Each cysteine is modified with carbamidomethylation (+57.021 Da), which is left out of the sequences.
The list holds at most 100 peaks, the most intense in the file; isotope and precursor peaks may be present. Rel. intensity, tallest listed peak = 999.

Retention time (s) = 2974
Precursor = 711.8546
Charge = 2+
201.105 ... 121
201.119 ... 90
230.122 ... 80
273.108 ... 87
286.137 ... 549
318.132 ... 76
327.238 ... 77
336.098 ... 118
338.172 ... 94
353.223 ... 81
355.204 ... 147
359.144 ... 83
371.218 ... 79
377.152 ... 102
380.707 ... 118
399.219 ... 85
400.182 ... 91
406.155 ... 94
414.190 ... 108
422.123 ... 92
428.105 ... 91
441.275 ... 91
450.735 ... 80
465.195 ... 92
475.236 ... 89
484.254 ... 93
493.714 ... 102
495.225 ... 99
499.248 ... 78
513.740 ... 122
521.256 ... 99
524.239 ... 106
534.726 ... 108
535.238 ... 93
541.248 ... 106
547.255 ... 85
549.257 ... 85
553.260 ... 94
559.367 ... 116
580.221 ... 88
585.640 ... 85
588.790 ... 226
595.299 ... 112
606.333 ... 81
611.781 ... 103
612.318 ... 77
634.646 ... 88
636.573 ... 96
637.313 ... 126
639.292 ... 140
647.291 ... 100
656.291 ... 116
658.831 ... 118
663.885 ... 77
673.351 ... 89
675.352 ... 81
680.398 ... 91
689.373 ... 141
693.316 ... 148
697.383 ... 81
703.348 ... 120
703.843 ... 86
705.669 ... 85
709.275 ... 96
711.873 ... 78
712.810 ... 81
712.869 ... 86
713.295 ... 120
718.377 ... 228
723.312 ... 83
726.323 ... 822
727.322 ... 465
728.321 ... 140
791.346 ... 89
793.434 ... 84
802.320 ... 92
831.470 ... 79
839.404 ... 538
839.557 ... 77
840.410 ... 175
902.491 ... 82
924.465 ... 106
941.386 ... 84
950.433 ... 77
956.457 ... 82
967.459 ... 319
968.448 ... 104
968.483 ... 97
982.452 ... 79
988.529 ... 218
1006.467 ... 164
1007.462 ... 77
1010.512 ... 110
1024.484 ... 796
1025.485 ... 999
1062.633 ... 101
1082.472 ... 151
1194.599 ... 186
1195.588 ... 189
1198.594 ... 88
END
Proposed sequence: N(deam)LGIGQISSFEEK
Probability: 0.95
Next best: none
Mods: deamidation on N1 | Calculated mass: 1421.7038 Da | Matched intensity: 45% | Bond coverage: 7 of 12 | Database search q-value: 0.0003 | Order not fixed by the main ion series: N1-L2, S9-K13
Peak identities:
639.292 → y5
726.323 → y6 +S
839.404 → y7 +I
967.459 → y8 +Q
1024.484 → y9 +G
1194.599 → y11 +GI
286.137 → b3 +N(deam)LG
399.219 → b4 +I
697.383 → b7 +GQI
535.238 → y4-NH3
950.433 → y8-NH3
475.236 → y8-H2O++
1006.467 → y9-H2O
588.790 → y11-H2O++
201.119 → a2
703.348 → precursor-NH3++
406.155 → internal FEE
703.843 → precursor-NH3++ M+1
727.322 → y6 M+1
728.321 → y6 M+2
840.410 → y7 M+1
1007.462 → y9-H2O M+1
1025.485 → y9 M+1

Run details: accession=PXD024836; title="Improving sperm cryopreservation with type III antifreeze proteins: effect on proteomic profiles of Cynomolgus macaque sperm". The digestion used trypsin. The data come from timsTOF Pro.